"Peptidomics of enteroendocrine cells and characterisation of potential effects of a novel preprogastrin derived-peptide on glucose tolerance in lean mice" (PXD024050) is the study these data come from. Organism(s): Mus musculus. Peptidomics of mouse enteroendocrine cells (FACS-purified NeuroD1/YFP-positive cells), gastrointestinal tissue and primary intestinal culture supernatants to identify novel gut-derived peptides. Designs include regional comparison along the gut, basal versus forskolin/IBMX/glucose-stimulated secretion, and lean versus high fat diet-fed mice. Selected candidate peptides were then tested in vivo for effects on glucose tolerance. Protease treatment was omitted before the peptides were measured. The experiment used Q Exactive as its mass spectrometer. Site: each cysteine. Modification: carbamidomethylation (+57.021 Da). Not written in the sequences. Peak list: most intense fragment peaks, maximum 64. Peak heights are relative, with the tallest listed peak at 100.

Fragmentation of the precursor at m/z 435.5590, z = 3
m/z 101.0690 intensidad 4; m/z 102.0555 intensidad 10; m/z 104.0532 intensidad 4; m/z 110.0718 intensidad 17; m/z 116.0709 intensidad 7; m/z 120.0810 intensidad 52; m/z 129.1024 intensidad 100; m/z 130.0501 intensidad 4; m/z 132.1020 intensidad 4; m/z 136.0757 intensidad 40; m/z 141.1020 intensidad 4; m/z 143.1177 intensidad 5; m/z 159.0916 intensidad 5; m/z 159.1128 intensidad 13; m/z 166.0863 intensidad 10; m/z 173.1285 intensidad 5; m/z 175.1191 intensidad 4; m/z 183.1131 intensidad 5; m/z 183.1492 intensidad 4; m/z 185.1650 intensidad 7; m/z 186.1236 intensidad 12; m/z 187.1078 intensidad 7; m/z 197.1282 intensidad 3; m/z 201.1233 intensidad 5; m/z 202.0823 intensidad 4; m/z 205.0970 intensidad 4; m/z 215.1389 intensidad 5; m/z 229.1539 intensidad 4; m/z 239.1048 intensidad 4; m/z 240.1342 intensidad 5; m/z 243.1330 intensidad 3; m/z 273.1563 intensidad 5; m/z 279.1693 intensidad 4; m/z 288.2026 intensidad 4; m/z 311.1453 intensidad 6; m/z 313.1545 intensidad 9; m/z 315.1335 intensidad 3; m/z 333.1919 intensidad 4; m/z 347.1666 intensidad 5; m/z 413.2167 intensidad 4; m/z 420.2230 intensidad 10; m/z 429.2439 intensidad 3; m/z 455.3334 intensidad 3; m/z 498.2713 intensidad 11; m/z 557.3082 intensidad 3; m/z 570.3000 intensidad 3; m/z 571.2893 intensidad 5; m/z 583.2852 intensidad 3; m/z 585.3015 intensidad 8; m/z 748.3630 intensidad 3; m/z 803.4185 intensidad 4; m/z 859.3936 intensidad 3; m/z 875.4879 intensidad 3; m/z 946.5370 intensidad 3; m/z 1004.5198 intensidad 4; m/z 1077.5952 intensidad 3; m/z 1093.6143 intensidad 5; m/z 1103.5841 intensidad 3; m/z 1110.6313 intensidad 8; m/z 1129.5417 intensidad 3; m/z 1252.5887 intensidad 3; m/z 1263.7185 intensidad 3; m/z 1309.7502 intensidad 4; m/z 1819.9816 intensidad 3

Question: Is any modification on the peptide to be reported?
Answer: No, nothing to report.

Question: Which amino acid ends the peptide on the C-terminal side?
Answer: Phenylalanine, F.

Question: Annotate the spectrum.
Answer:
- y1, 166.0863
- y2, 313.1545
- y4, 498.2713
- y5, 585.3015
- y6, 748.3630
- y8, 1004.5198
- y9, 1103.5841
- b2, 202.0823
- b4, 429.2439
- b5, 557.3082
- b10^2+, 570.3000
- y7-NH3, 859.3936
- a3, 273.1563
- internal GKF, 333.1919
- internal KQY, 420.2230
- imm(F), 120.0810
- imm(Y), 136.0757

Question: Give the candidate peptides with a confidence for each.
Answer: NSVKQYSGKFF [0.99]

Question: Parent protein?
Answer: Heterogeneous nuclear ribonucleoprotein K (Hnrnpk, P61979), residues 453 to 463.

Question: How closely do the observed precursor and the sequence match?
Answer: The theoretical value, m/z 435.5593, yields a relative error of -0.7 ppm.

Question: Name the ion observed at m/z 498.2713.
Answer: Assignment for m/z 498.2713: y4, i.e. the last 4 residues (GKFF), charge 1+.

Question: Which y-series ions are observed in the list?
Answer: y1, y2, y4, y5, y6, y8 and y9.